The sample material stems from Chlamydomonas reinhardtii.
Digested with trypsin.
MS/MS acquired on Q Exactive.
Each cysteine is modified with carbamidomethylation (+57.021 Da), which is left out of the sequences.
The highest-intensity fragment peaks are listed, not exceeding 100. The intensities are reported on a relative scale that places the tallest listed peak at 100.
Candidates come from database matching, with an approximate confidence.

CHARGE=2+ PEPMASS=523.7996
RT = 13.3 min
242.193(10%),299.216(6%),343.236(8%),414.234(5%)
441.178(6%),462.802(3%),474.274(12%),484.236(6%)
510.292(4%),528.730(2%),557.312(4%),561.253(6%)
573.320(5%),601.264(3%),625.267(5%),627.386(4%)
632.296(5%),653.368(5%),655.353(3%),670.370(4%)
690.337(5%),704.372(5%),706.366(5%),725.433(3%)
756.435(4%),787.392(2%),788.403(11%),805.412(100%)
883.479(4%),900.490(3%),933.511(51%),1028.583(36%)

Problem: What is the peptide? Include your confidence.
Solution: IKTETPMVK [secure, 99%]

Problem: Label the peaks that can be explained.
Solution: 343.236: b3 | 474.274: y4 | 557.312: y5-H2O | 573.320: b5 | 670.370: b6 | 704.372: y6 | 787.392: y7-H2O | 805.412: y7 | 900.490: b8 | 933.511: y8

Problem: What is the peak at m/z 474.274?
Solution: Identity of m/z 474.274: y4 - the last 4 residues (PMVK), charge 1+.

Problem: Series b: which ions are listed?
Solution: b3, b5, b6 and b8.

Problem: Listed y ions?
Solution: y4, y6, y7 and y8.

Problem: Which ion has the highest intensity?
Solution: The ion observed at m/z 805.412 is y7. It represents the last 7 residues (TETPMVK), charge 1+.